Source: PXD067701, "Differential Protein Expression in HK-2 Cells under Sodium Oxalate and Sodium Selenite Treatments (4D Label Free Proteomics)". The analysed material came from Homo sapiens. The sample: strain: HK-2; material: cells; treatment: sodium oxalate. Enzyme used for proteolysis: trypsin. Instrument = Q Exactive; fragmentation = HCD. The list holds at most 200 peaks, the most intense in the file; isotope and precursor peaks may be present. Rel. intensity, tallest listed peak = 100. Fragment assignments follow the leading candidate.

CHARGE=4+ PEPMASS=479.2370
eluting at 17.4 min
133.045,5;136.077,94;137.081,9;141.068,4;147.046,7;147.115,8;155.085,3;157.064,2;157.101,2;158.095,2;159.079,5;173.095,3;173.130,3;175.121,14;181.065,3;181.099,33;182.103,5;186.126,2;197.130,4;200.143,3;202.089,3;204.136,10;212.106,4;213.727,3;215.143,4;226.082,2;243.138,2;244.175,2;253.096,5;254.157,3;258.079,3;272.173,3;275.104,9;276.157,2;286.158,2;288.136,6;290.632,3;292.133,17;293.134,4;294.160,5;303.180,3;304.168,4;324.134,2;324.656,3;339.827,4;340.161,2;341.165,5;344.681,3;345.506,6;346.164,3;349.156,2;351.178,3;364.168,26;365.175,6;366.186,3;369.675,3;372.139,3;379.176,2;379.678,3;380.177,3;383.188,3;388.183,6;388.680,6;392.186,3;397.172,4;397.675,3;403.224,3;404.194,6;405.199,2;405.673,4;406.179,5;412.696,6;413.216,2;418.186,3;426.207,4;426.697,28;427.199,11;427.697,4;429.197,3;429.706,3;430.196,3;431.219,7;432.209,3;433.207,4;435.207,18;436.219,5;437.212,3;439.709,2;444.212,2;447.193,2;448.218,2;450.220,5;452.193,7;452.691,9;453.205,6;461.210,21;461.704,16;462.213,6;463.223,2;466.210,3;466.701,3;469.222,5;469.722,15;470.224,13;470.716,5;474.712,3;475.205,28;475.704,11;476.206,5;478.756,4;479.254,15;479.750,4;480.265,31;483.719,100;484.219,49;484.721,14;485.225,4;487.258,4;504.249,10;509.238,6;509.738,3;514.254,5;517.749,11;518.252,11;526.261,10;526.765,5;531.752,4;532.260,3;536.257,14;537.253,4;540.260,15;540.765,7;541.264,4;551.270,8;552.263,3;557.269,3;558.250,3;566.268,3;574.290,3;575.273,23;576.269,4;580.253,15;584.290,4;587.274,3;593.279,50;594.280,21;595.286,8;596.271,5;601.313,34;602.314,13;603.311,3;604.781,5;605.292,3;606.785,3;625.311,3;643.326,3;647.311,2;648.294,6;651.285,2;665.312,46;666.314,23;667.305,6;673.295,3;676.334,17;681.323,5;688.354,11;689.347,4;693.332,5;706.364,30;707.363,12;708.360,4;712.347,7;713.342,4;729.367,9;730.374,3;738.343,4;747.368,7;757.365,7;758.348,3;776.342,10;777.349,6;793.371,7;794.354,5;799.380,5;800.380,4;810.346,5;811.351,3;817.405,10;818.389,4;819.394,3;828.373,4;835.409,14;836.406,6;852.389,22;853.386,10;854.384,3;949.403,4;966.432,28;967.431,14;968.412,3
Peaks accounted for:
mz,ion
147.115,y1
204.136,y2
364.168,y3
435.207,y4
536.257,y5
593.279,y6
706.364,y7
835.409,y8
157.101,b2
294.160,b3
431.219,b4
681.323,b6
341.165,b6^2+
738.343,b7
369.675,b7^2+
852.389,b8
426.697,b8^2+
966.432,b9
483.719,b9^2+
540.260,b10^2+
604.781,b11^2+
186.126,y2-H2O
418.186,y4-NH3
518.252,y5-H2O
575.273,y6-H2O
288.136,y6-H2O^2+
688.354,y7-H2O
689.347,y7-NH3
344.681,y7-H2O^2+
817.405,y8-H2O
818.389,y8-NH3
413.216,b4-H2O
576.269,b5-H2O
949.403,b9-NH3
474.712,b9-H2O^2+
475.205,b9-NH3^2+
531.752,b10-NH3^2+
596.271,b11-NH3^2+
403.224,a4
141.068,int. GT-H2O
155.085,int. TA-H2O
159.079,int. GT
173.095,int. TA
215.143,int. IE-CO
243.138,int. IE
133.045,immonium C(cam)
136.077,immonium Y
137.081,immonium Y 13C
365.175,y3 13C
427.199,b8^2+ 13C
427.697,b8^2+ 13C2
475.704,b9-NH3^2+ 13C
476.206,b9-NH3^2+ 13C2
484.219,b9^2+ 13C
484.721,b9^2+ 13C2
485.225,b9^2+ 13C3
540.765,b10^2+ 13C
541.264,b10^2+ 13C2
594.280,y6 13C
595.286,y6 13C2
707.363,y7 13C
819.394,y8-NH3 13C
836.406,y8 13C
853.386,b8 13C
854.384,b8 13C2
967.431,b9 13C
Likeliest peptide: GVHHYSGNNIELGTAC[+57.0215]GK
Match confidence: very strong
Chemical formula: C80H124N26O27S
Theoretical neutral mass: 1912.8850 Da
Matched intensity: 51%
Source protein: Large ribosomal subunit protein eL30 (RPL30, P62888)
Protein positions: 70-87
Precursor neutral mass: 1912.919 Da
Cleavage: one end was not made by the enzyme
Order taken from the database: G1-V2, Y5-S6